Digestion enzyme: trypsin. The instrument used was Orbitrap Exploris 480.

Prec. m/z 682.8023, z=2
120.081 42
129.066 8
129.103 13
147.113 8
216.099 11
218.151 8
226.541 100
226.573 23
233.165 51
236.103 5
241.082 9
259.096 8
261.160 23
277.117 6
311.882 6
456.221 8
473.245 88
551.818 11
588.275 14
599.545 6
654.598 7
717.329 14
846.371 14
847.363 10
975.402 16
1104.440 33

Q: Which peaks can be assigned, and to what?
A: {"473.245": "y4", "588.275": "y5", "717.329": "y6", "846.371": "y7", "975.402": "y8", "1104.440": "y9", "261.160": "b2", "456.221": "y4-NH3", "233.165": "a2", "277.117": "internal-FE", "120.081": "imm(F)"}

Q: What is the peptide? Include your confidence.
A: {"LFEEEEDPSNR": "very strong, 99%"}

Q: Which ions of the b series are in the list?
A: b2.

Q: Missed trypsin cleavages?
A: Zero.